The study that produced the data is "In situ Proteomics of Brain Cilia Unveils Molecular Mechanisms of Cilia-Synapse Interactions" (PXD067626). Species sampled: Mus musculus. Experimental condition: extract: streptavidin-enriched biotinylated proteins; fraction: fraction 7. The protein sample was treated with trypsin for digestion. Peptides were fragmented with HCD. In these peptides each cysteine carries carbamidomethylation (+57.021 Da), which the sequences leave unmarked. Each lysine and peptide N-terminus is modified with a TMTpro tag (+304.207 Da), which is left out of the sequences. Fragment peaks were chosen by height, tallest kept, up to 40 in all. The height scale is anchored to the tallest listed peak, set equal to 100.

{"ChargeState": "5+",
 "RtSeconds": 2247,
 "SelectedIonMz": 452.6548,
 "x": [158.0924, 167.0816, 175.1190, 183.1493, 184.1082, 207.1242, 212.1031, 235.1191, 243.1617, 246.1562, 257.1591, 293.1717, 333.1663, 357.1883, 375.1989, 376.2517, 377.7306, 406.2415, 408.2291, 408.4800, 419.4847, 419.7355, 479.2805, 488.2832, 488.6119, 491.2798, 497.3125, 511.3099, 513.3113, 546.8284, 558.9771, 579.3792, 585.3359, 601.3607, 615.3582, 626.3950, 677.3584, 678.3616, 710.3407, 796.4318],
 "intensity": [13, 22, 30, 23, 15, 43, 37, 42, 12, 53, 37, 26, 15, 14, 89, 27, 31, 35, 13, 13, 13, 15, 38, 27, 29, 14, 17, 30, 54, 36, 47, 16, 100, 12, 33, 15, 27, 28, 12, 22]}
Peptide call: AHLQGPLAHPHPNPIEAR
Estimated probability: 0.99
Mods: only the fixed ones
Molecular formula: C95[13C]7H160N30[15N]2O26
Calculated monoisotopic mass: 2258.2357 Da
Precursor error: +0.8 ppm
Share of listed intensity explained: 75%
Bonds covered: 14 of 17
Source protein: WD repeat and FYVE domain-containing protein 3 (Wdfy3, Q6VNB8)
Taxon: Mus musculus
Peaks accounted for:
- y1-17, 158.09
- y1, 175.12
- int. PN-28, 184.11
- int. HP-28, 207.12
- int. PN, 212.10
- int. HP, 235.12
- y2, 246.16
- b2^2+, 257.16
- y5^2+, 293.17
- y3-18, 357.19
- y3, 375.20
- b1, 376.25
- b4^2+, 377.73
- b5^2+, 406.24
- y4, 488.28
- b11^3+, 488.61
- b7^2+, 511.31
- b2, 513.31
- b8^2+, 546.83
- b13^3+, 558.98
- y5, 585.34
- b9^2+, 615.36
- b3, 626.40
- y7, 796.43